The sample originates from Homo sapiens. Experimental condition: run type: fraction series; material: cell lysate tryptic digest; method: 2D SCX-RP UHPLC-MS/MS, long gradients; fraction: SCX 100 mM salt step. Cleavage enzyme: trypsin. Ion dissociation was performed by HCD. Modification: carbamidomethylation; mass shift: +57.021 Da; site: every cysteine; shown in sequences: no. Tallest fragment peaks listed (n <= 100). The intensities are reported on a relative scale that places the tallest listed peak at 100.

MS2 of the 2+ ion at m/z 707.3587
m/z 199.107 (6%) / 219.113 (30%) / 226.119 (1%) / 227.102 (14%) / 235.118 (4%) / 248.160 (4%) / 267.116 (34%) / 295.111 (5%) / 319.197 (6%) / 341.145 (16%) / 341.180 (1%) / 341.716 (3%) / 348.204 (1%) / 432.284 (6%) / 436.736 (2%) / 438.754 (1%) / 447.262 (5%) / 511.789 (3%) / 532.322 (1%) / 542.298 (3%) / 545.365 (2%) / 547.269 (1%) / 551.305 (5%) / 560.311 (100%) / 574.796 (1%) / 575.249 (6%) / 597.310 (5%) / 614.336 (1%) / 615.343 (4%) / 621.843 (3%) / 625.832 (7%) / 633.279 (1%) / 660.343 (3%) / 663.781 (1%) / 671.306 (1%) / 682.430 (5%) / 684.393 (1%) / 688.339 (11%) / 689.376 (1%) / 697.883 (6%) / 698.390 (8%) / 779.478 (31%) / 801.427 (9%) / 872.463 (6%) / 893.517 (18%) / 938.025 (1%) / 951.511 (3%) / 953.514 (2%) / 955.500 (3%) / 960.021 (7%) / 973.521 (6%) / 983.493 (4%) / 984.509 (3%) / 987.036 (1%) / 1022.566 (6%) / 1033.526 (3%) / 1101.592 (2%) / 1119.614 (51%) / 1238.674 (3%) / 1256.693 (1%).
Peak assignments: y2 +TK (248.160), y3 +A (319.197), y4 +I (432.284), y5 +I (545.365), y6 +H (682.430), y6++ (341.716), y7 +P (779.478), y8 +N (893.517), y8++ (447.262), y9 +Q(+0.98) (1022.566), y9++ (511.789), y10 +P (1119.614), y10++ (560.311), y11++ +M (625.832), b2 +YM (295.111), y8-NH3++ (438.754), y10-H2O (1101.592), y10-H2O++ (551.305), a2 (267.116), internal PQ(+0.98)-CO (199.107), internal PQ(+0.98) (227.102), internal PH (235.118), internal PQ(+0.98)N (341.145), internal PHI (348.204), internal PHIIA (532.322), internal PQ(+0.98)NPHI (688.339)
Putative peptide: YMPQ(+0.98)NPHIIATK 0.90
PTMs: deamidation on Q4
Theoretical neutral mass: 1412.7122 Da
Error: -6.6 ppm
Share of listed intensity explained: 72%
From protein: Histone-binding protein RBBP7 (RBBP7, Q16576)
Protein's organism: Homo sapiens
Measured neutral mass: 1412.703 Da
Order taken from the database: T11-K12